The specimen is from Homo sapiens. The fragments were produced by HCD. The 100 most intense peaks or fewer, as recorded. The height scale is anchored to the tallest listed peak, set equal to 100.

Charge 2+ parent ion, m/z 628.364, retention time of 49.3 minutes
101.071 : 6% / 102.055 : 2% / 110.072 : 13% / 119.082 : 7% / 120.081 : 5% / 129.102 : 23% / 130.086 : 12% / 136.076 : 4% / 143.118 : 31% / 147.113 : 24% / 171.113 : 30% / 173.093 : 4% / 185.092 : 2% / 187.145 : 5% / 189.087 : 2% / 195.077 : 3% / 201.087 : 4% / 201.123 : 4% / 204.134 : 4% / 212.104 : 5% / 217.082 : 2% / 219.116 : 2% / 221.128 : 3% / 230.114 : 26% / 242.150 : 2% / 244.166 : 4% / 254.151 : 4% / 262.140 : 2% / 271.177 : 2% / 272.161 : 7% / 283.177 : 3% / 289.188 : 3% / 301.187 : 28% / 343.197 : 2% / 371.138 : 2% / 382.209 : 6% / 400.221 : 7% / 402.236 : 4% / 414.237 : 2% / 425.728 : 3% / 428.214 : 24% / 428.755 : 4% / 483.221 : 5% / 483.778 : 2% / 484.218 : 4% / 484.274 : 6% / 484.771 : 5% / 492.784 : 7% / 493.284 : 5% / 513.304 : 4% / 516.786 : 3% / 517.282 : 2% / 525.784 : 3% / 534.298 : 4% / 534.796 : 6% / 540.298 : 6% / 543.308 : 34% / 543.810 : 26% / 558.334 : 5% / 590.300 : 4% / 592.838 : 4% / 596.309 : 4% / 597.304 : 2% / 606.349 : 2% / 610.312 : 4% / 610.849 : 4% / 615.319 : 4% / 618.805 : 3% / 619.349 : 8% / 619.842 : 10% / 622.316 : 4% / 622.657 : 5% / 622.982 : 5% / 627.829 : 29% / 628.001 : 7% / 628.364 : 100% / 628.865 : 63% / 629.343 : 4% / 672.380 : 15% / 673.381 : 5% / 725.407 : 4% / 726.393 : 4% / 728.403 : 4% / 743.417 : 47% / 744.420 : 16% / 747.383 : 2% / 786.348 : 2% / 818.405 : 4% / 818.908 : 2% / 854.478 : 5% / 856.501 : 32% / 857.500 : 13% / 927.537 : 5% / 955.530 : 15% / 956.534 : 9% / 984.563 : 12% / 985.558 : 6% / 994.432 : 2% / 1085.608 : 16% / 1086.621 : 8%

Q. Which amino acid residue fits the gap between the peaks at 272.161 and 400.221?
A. Gap: 128.060 | Match: glutamine (Q) | Residue mass: 128.059

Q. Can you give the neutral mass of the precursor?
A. Subtract 1.00728 from the m/z and multiply the result by 2: 1254.713 Da.

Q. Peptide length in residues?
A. A total of 12 residues.

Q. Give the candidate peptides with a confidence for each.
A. AVTQLANRTPGK
Confidence: good, 90%

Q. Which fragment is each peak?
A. 101.071 Imm-Q, 129.102 y(1)-H2O, 130.086 y(1)-NH3, 143.118 a(2), 147.113 y(1), 171.113 b(2), 201.123 internal-VT, 204.134 y(2), 212.104 internal-TQ-H2O, 230.114 internal-TQ, 242.150 internal-QL, 244.166 a(3), 254.151 b(3)-H2O, 272.161 b(3), 283.177 y(3)-H2O, 301.187 y(3), 343.197 internal-TQL, 382.209 b(4)-H2O, 400.221 b(4), 402.236 y(4), 414.237 internal-TQLA, 428.755 y(8)^2+, 483.778 y(9)-H2O^2+, 484.274 y(9)-NH3^2+, 484.771 y(9)-NH3^2+ isotope, 492.784 y(9)^2+, 493.284 y(9)^2+ isotope, 513.304 b(5), 534.298 y(10)-H2O^2+, 534.796 y(10)-NH3^2+, 543.308 y(10)^2+, 543.810 y(10)^2+ isotope, 558.334 y(5), 592.838 y(11)^2+, 619.349 prec-H2O^2+, 619.842 prec-NH3^2+, 628.364 prec^2+, 628.865 prec^2+ isotope, 672.380 y(6), 673.381 y(6) isotope, 725.407 y(7)-H2O, 726.393 y(7)-NH3, 743.417 y(7), 744.420 y(7) isotope, 854.478 b(8), 856.501 y(8), 857.500 y(8) isotope, 927.537 a(9), 955.530 b(9), 956.534 b(9) isotope, 984.563 y(9), 985.558 y(9) isotope, 1085.608 y(10)

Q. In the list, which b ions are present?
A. b2, b3, b4, b5, b8 and b9.